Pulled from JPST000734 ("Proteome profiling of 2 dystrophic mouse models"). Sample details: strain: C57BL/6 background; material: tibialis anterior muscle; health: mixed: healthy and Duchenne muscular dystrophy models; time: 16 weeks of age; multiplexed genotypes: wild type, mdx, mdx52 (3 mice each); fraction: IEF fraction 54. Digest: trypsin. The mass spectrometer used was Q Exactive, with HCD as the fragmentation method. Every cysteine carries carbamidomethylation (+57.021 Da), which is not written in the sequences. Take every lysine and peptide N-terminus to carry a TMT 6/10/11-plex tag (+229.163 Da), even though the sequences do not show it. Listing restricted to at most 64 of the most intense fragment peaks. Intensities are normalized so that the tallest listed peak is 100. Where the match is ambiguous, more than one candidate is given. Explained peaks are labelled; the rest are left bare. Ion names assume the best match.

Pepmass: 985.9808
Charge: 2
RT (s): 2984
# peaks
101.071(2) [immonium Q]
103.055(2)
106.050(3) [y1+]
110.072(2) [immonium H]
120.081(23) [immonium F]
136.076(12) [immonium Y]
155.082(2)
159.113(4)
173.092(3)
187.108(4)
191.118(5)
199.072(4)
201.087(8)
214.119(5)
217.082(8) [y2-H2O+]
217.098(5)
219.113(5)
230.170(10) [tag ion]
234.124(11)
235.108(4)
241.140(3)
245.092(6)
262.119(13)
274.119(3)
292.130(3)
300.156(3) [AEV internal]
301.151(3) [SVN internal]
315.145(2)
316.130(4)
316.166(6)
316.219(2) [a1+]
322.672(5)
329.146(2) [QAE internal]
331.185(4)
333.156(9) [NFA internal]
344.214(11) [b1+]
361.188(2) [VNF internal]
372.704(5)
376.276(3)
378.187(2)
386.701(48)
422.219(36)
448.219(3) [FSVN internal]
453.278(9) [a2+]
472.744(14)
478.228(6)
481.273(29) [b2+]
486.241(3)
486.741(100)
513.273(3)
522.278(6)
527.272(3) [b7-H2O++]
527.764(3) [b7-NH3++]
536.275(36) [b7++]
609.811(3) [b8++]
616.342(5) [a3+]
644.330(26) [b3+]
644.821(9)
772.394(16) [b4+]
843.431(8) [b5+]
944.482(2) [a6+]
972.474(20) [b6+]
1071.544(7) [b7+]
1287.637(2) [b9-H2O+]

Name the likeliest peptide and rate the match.
  NHYQAEVFSVNFAES 99%

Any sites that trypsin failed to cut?
None present.